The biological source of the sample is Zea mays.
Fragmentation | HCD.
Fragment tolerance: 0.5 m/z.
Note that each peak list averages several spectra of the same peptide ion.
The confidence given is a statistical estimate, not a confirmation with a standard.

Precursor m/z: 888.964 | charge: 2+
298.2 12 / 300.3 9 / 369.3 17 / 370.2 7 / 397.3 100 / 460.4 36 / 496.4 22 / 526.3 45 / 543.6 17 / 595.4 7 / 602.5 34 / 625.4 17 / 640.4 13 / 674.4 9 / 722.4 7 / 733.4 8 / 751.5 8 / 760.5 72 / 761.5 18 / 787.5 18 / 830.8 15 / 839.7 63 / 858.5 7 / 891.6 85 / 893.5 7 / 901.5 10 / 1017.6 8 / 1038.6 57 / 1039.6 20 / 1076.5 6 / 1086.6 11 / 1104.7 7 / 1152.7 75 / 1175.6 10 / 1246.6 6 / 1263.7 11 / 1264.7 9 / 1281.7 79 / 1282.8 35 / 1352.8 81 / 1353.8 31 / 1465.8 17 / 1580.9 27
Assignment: VPDLAENFMSAAASLLK - firm, 99%
Mods: none
Molecular formula: C79H129N19O25S
Calculated mass: 1775.9128 Da
Explained intensity: 84%
Fragment annotation: 397.3 -> a4, 460.4 -> y4, 496.4 -> b5, 602.5 -> y6, 625.4 -> b6, 722.4 -> b7-NH3, 733.4 -> y14++, 760.5 -> y8, 761.5 -> y8 isotope, 830.8 -> y16-H2O++, 839.7 -> y16++, 858.5 -> a8, 891.6 -> y9, 1017.6 -> b9, 1038.6 -> y10, 1039.6 -> y10 isotope, 1076.5 -> a10, 1086.6 -> b10-H2O, 1104.7 -> b10, 1152.7 -> y11, 1175.6 -> b11, 1246.6 -> b12, 1263.7 -> y12-H2O, 1281.7 -> y12, 1282.8 -> y12 isotope, 1352.8 -> y13, 1353.8 -> y13 isotope, 1465.8 -> y14, 1580.9 -> y15